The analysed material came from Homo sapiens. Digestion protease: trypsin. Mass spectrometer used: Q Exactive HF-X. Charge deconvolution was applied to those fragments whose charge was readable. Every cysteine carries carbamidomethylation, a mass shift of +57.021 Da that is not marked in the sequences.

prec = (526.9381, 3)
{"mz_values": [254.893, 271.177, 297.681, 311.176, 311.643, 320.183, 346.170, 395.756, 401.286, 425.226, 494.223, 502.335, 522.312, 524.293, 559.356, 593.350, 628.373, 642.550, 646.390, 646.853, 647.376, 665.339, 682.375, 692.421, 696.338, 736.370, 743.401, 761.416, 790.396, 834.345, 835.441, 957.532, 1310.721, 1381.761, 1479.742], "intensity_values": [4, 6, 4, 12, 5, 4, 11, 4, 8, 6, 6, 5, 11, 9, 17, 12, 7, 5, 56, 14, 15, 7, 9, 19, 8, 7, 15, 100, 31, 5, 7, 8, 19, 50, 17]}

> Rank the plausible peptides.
{"VAQRS[+79.9663]PVDSGTILR": "99%"}

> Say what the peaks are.
a3 (271.177) | b6-H3PO4 2+ (311.176) | b5 2+ (311.643) | y3 (401.286) | y4 (502.335) | b5-H3PO4 (524.293) | y5 (559.356) | y6-H2O (628.373) | y6 (646.390) | y12-NH3 2+ (696.338) | y7-H2O (743.401) | y7 (761.416) | b8-H3PO4 (835.441) | y9 (957.532) | y12-H3PO4 (1310.721) | y13-H3PO4 (1381.761) | y13 (1479.742)